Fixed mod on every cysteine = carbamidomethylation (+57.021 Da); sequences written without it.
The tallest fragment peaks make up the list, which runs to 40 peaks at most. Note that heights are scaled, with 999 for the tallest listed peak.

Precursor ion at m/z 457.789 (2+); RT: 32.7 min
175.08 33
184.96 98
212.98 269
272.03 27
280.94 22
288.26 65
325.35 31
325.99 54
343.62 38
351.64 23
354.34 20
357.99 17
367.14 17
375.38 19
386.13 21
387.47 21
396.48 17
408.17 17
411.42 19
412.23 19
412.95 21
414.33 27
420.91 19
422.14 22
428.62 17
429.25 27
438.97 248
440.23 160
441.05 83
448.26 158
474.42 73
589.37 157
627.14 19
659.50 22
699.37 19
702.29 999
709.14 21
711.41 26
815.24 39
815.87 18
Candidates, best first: {"VLLDSVIR": "firm, 99%"}
Modifications: none
Theoretical neutral mass: 913.5597 Da
Matched intensity: 60%
Backbone bonds with an ion: 6 of 7
From protein: Nuclease SbcCD subunit C (C8U37_1232, A0A2T5IBM3)
Species: Trichococcus patagoniensis
Fragment matches: 175.08 is y1, 184.96 is a2, 212.98 is b2, 288.26 is y2, 325.99 is b3, 351.64 is y6++, 474.42 is y4, 589.37 is y5, 702.29 is y6, 815.24 is y7

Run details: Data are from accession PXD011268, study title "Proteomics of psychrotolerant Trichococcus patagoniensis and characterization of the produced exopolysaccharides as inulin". The sample under study is from Trichococcus patagoniensis. Conditions of this sample: strain: DSM 18806T; material: cells; treatment: growth at 0 °C; extract: French press lysate, in-gel tryptic digest; fraction: gel slice a. Cleavage enzyme: trypsin. Fragmentation: CID; instrument: LTQ Orbitrap. The fragment scans are low resolution (about ±0.5 m/z).